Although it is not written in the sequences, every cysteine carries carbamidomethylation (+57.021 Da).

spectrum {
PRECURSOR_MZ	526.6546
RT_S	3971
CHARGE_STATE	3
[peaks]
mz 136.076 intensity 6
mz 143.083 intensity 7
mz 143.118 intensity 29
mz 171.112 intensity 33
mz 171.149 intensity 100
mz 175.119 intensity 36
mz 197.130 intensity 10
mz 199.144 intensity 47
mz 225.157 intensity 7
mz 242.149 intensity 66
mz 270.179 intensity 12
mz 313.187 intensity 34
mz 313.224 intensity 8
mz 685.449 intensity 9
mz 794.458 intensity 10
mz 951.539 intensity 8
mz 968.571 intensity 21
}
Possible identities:
1. VVAAVAVPADIGALRR, good, 90%
Backbone bonds with an ion: 5 of 15
Observed mass: 1576.942 Da
Residues the ladder does not order: A4-V7, P8-D10, I11-R15
Matched peaks: internal AA (143.083) | internal VA-CO (143.118) | internal VA (171.112) | a2 (171.149) | y1 (175.119) | internal VP (197.130) | b2 (199.144) | internal VAA (242.149) | b3 (270.179) | internal AAVA (313.187) | y6 (685.449) | y9-NH3 (951.539) | y9 (968.571)

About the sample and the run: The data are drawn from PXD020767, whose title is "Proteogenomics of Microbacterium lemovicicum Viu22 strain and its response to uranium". Sampled organism(s): Microbacterium sp. LEw-1055. Conditions of this sample: strain: Viu22. Digest: trypsin. Acquisition was done on Q Exactive HF.